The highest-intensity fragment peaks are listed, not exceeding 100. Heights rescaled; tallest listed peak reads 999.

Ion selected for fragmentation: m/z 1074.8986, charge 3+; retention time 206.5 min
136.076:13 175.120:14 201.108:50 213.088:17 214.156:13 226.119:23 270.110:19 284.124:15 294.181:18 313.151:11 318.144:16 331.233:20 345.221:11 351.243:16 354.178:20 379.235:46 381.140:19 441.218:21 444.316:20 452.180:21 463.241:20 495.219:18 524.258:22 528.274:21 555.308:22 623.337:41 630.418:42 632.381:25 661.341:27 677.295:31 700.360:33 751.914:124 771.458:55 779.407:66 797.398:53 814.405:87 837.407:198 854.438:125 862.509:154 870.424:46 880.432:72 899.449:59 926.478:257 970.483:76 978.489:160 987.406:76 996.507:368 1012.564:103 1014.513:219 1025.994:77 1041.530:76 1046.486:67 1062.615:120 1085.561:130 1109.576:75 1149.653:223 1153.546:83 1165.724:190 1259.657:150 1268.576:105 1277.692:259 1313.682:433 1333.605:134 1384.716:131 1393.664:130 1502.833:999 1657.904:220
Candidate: QIVAEQNAAAIAAEGPDAPQQSTVTMSVLLAK
Match confidence: 90%
Elemental formula: C138H232N38O48S | Calculated mass: 3221.6602 Da | Share of listed intensity explained: 45% | From protein: Dihydrolipoamide acetyltransferase component of pyruvate dehydrogenase complex (BN1205_000210, V4ZM53) | Species: Toxoplasma gondii | Observed mass: 3221.674 Da | Order not shown by the fragments: Q1-A8, A12-A18, P19-Q20, T23-V24, T25-M26, S27-V28, L30-K32
Peaks accounted for: {"213.09": "internal PD", "214.16": "a2", "226.12": "internal PQ", "270.11": "internal GPD", "284.12": "internal EGP", "331.23": "y3", "354.18": "internal PQQ", "444.32": "y4", "630.42": "y6", "751.91": "y14(2+)", "837.41": "b8-NH3", "854.44": "b8", "862.51": "y8", "978.49": "b10-H2O", "996.51": "b10", "1062.62": "y10", "1109.58": "b11", "1149.65": "y11", "1277.69": "y12", "1502.83": "y14"}

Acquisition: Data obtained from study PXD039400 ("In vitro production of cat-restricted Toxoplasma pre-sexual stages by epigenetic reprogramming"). The study's record names Homo sapiens and Toxoplasma gondii RH. The sample: strain: RH AP2XII-1 mAID / AP2XI-2 mAID; material: infected human foreskin fibroblast cells; genotype: AP2XII-1 and AP2XI-2 conditional double knockdown (auxin-inducible degron); treatment: indole-3-acetic acid (AP2 depletion); time: 48 h; medium: DMEM with 10% fetal bovine serum. Protein digestion was performed with trypsin. The experiment used Q Exactive HF as its mass spectrometer.